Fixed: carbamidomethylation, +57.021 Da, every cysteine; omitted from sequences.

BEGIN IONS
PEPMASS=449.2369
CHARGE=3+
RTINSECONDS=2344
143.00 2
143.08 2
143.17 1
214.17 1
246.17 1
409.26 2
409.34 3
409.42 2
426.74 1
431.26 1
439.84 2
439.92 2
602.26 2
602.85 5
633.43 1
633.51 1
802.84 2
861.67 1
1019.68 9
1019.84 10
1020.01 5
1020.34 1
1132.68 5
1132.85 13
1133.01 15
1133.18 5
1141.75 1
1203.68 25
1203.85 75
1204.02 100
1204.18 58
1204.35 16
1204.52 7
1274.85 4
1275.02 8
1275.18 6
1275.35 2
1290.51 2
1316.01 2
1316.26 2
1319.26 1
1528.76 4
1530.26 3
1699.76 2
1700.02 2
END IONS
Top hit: AAAIESEEELRK
Confidence in the match: 90%
Not ruled out: -
Formula: C56H96N16O22 | Precursor error: +0.3 ppm | Intensity explained: 32% | Backbone bonds with an ion: 4 of 11 | Protein match: Cell division protein FtsZ (ftsZ, A0AAE2EJT1) | Position in protein: 77-88
Fragment matches: y8 (1019.84), y9 (1133.01), y10 (1204.02), y11 (1275.02), b2 (143.08)

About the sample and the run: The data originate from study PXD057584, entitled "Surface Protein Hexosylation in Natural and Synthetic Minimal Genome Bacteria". The study covers Mycoplasmoides genitalium G37 and Mycoplasma mycoides subsp. capri str. GM12. Conditions of this sample: strain: JCVI-Syn3A; material: membrane-enriched cell fraction; genotype: synthetic minimal genome; medium: SP4 medium with 3 mg/mL maltose; time: stationary phase; extract: trypsin/Lys-C digest, C18 cleanup. Digestion of the proteins employed trypsin. Instrument | LTQ Orbitrap Velos Pro. Fragment masses are of low resolution, good to about 0.5 m/z.